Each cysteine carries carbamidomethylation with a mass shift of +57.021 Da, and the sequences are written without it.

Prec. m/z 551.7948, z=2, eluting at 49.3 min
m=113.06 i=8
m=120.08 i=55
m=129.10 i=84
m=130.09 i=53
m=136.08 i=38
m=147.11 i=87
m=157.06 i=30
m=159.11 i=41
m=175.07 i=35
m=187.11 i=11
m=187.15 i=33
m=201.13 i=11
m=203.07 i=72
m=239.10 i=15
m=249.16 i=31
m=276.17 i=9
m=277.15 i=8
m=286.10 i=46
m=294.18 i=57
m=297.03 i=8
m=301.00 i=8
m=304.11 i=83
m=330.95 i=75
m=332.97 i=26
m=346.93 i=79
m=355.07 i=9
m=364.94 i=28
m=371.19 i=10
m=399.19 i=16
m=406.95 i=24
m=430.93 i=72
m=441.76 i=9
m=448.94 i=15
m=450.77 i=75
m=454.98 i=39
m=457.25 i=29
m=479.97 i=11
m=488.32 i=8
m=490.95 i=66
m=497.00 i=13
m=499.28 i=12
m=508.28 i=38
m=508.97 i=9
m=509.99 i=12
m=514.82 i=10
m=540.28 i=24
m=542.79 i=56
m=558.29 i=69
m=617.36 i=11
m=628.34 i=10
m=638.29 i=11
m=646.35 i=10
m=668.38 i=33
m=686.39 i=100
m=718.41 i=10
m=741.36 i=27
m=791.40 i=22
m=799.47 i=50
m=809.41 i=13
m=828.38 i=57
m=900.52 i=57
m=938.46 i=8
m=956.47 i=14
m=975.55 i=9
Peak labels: {"120.08": "Imm-F", "129.10": "y1-H2O", "130.09": "y1-NH3", "136.08": "Imm-Y", "147.11": "y1", "175.07": "a2", "203.07": "b2", "276.17": "y2-H2O", "277.15": "y2-NH3", "286.10": "b3-H2O", "294.18": "y2", "304.11": "b3", "399.19": "b4-H2O", "441.76": "y7-H2O^2", "450.77": "y7^2", "457.25": "y3", "499.28": "y8-H2O^2", "508.28": "y8^2", "540.28": "y4-H2O", "542.79": "precursor-H2O^2", "558.29": "y4", "646.35": "b6", "668.38": "y5-H2O", "686.39": "y5", "791.40": "b7-H2O", "799.47": "y6", "809.41": "b7", "900.52": "y7", "938.46": "b8-H2O", "956.47": "b8"}
First choice: SDTLKTYFK
Reliability: confident
Lower-ranked matches: nothing close
Molecular formula: C51H79N11O16; Monoisotopic mass: 1101.5706 Da; Precursor error: +4.0 ppm; Protein: Programmed cell death protein 10 (PDCD10, Q9BUL8); Position in protein: 175-183; Taxon: Homo sapiens; Neutral mass: 1101.575 Da

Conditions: Organism of origin: Homo sapiens. Peptide fragmentation: HCD.